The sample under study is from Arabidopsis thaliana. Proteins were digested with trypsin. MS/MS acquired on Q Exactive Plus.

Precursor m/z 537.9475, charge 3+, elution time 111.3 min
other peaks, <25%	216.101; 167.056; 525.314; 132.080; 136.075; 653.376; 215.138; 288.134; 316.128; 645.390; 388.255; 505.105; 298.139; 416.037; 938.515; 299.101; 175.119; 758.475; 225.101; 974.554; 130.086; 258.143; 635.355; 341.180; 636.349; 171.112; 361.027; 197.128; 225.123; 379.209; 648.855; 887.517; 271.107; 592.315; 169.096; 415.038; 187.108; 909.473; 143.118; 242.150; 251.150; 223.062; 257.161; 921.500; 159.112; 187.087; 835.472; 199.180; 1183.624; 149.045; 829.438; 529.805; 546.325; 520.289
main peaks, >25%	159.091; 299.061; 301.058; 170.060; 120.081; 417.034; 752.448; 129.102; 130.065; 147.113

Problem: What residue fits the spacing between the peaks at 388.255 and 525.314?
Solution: The difference is 137.059, which corresponds to histidine (H), residue mass 137.059.

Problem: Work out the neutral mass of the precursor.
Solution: 1610.821 Da, where the mass equals 3 times (m/z − 1.00728).

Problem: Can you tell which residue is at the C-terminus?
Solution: That is lysine (K).

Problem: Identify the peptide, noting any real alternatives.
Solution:
1. WELGSTWVQHLQK	secure, 99%

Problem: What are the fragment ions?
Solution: 147.113 -> y1 +K | 388.255 -> y3 +LQ | 525.314 -> y4 +H | 653.376 -> y5 +Q | 752.448 -> y6 +V | 938.515 -> y7 +W | 520.289 -> y8²⁺ +T | 1183.624 -> y10 +GS | 592.315 -> y10²⁺ | 648.855 -> y11²⁺ +L | 316.128 -> b2 +WE | 129.102 -> y1-H2O | 130.086 -> y1-NH3 | 257.161 -> y2-H2O | 258.143 -> y2-NH3 | 636.349 -> y5-NH3 | 921.500 -> y7-NH3 | 288.134 -> a2 | 379.209 -> internal QHL | 159.091 -> imm(W)

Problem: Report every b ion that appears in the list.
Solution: b2.

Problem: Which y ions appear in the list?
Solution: y1, y3, y4, y5, y6, y7, y8, y10 and y11.

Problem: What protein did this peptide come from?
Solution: Protein REDUCED CHLOROPLAST COVERAGE 3 (REC3, F4HZK4), residues 543 to 555 (not unique: other genes encoding it, 3).